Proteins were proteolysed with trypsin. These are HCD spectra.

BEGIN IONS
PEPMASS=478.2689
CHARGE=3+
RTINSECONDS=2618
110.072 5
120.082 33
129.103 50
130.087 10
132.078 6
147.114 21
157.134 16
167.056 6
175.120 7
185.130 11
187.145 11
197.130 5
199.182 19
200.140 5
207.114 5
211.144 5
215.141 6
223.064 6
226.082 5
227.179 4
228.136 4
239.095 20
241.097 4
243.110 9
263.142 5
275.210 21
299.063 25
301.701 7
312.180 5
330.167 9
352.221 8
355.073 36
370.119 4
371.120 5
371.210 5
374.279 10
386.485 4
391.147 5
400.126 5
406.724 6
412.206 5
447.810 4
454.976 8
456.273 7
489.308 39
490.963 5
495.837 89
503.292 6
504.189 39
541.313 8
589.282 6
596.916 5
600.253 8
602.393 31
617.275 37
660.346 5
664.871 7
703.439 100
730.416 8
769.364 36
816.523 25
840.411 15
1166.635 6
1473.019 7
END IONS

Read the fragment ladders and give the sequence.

The neutral mass is 1431.785 Da for the 3+ precursor at m/z 478.2689.

y-ion series, C-terminus onward, starting at 19.018 (water plus a proton):
y1 147.114: +128.096 = K
y2 275.210: +128.096 = K
y3 374.279: +99.069 = V
y4 489.308: +115.029 = D
y5 602.393: +113.085 = L/I
y6 703.439: +101.046 = T
y7 816.523: +113.084 = L/I
Interval from the last y ion to the full peptide (MH+): 616.27 = a gap, left open

Reading the b ions from the N-terminus, with a proton (1.007) as the start:
b2 243.110: +242.103 = maybe N + Q; order not shown
b4 504.189: +261.079 = maybe C(+57.02) + T, or M(+15.99) + N; order not shown
b5 617.275: +113.086 = L/I

What the steps support is [242.103][261.079]LLTLDVKK; they leave the rest open. Each L may be isoleucine.

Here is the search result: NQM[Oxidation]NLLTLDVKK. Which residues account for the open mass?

NQ accounts for the 242.103 gap (calc. 242.102).
M[Oxidation]N accounts for the 261.079 gap (calc. 261.078).
Total: 1431.776 Da calculated, 1431.785 Da from the precursor.

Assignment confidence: 99%
Peak labels: 147.11: y1; 275.21: y2; 374.28: y3; 489.31: y4; 602.39: y5; 301.70: y5^2; 703.44: y6; 352.22: y6^2; 816.52: y7; 243.11: b2; 504.19: b4; 617.28: b5; 129.10: y1-H2O; 130.09: y1-NH3; 226.08: b2-NH3; 600.25: b5-NH3; 589.28: a5; 330.17: internal-TLD